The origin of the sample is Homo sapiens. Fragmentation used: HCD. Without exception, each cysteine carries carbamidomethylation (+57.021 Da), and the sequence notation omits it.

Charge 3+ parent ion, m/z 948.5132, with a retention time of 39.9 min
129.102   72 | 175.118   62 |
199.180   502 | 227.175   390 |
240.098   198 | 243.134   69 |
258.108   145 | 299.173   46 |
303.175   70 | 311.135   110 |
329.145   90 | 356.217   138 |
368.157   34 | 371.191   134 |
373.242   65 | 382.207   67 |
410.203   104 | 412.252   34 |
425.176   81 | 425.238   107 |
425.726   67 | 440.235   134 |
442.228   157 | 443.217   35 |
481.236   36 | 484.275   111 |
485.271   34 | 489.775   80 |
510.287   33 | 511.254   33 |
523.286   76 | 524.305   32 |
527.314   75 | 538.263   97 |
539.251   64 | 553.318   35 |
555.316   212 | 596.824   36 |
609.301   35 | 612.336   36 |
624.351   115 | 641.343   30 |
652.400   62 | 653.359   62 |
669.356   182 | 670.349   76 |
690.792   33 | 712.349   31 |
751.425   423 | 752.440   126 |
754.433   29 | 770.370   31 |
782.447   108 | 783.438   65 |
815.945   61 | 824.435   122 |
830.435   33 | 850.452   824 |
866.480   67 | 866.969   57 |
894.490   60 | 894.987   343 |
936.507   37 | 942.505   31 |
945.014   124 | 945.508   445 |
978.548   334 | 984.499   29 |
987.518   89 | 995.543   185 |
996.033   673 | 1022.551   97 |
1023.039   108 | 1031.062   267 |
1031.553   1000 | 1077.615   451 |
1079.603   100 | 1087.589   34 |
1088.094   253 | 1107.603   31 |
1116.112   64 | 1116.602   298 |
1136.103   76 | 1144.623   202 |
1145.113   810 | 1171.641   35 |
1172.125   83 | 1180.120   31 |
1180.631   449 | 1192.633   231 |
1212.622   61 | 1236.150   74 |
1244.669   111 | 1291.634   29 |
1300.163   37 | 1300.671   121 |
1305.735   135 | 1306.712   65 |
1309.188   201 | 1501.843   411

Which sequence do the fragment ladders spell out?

The precursor ion at m/z 948.5132 carries charge 3+, so its neutral mass is 2842.518 Da.

The y ladder begins at 19.018 (water plus a proton) and is read from the C-terminus:
y1 175.118: +156.100 = R
y2 303.175: +128.057 = Q
y3 440.235: +137.060 = H
y4 553.318: +113.083 = L/I
y5 624.351: +71.033 = A
y7 850.452: +226.101 = a gap consistent with E + P
y8 978.548: +128.096 = K
y9 1077.615: +99.067 = V
y10 1192.633: +115.018 = D
y11 1305.735: +113.102 = L/I
y13 1501.843: +196.108 = a gap consistent with P + V
Intact peptide (MH+) less the final y ion: 1341.68 = a gap, not read here

b series, read from the N-terminus, beginning at a proton (1.007):
b2 227.175: +226.168 = possibly L/I + L/I
b3 356.217: +129.042 = E
b4 484.275: +128.058 = Q
b5 555.316: +71.041 = A
b6 612.336: +57.020 = G
b7 669.356: +57.020 = G
b8 782.447: +113.091 = L/I

Joining the ladders at b 782.447 and y 1501.843: 560.24 = a gap, not read here

These singly charged ions give only part of the sequence: <gap 226.168>EQAGGL<gap 560.24><gap 196.108>LDVK<gap 226.101>ALHQR. Each L may be isoleucine.

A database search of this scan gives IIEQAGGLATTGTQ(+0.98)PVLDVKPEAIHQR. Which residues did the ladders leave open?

226.168 Da is II, whose residues add up to 226.168.
560.24 Da is ATTGTQ(+0.98), whose residues add up to 560.244.
196.108 Da is PV, whose residues add up to 196.121.
226.101 Da is PE, whose residues add up to 226.095.
Calculated mass 2842.519 Da; observed 2842.518 Da.

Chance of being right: 0.99
Marked peaks: 1031.553 y19(2+) | 850.452 y7 | 1145.113 y22(2+) | 996.033 y18(2+) | 199.180 a2 | 1077.615 y9 | 1180.631 y23(2+) | 945.508 y17(2+) | 751.425 y13(2+) | 1501.843 y13 | 227.175 b2 | 894.987 y16(2+) | 978.548 y8 | 1116.602 y21(2+) | 1088.094 y20(2+) | 1192.633 y10 | 555.316 b5 | 1309.188 y25(2+) | 240.098 EQ-H2O internal | 669.356 b7 | 442.228 IEQA internal | 258.108 EQ internal | 356.217 b3 | 1305.735 y11 | 440.235 y3 | 371.191 IEQ internal | 1300.671 y25-NH3(2+) | 624.351 y5 | 484.275 b4 | 1244.669 y24(2+) | 311.135 EQA-H2O internal | 782.447 b8 | 1023.039 y19-NH3(2+) | 425.238 PVLD internal | 1022.551 y19-H2O(2+) | 329.145 EQA internal | 987.518 y18-NH3(2+) | 1172.125 y23-NH3(2+) | 489.775 y8(2+) | 1136.103 y22-H2O(2+) | 527.314 a5 | 1236.150 y24-NH3(2+) | 303.175 y2 | 243.134 IE internal | 425.726 y7(2+) | 866.480 y15(2+) | 652.400 PVLDVK internal | 175.118 y1 | 653.359 y11(2+) | 815.945 y14(2+) | 299.173 AGGL internal | 936.507 b10-H2O | 1300.163 y25-H2O(2+) | 612.336 b6 | 596.824 y10(2+) | 553.318 y4 | 1171.641 y23-H2O(2+) | 524.305 PVLDV internal | 1107.603 y21-H2O(2+) | 942.505 prec-H2O(3+)